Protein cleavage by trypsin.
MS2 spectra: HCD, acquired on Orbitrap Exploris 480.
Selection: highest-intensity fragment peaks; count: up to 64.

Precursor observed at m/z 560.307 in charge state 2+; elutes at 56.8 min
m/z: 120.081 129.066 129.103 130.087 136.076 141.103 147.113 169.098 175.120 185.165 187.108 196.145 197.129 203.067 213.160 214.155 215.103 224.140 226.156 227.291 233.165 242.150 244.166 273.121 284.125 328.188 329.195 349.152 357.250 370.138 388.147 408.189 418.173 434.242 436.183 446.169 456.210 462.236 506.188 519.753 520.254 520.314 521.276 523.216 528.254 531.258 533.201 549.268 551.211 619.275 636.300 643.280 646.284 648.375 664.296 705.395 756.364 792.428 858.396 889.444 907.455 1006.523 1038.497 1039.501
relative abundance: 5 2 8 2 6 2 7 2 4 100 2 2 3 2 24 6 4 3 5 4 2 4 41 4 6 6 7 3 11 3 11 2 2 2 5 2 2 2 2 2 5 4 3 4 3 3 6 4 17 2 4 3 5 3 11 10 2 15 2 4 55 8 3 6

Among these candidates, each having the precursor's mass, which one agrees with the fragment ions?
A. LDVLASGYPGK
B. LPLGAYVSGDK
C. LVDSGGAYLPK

C (LVDSGGAYLPK). A count of matched b and y ions gives 5 for A, 2 for B and 11 for C.

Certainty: very strong
Assigned peaks:
147.11  y_1
244.17  y_2
357.25  y_3
520.31  y_4
648.38  y_6
705.40  y_7
792.43  y_8
907.46  y_9
1006.52  y_10
213.16  b_2
328.19  b_3
129.10  y_1-H2O
130.09  y_1-NH3
226.16  y_2-H2O
889.44  y_9-H2O
185.17  a_2
129.07  internal-GA
187.11  internal-VD-CO
203.07  internal-DS
215.10  internal-VD
273.12  internal-SGGA
349.15  internal-GGAY
136.08  immonium Y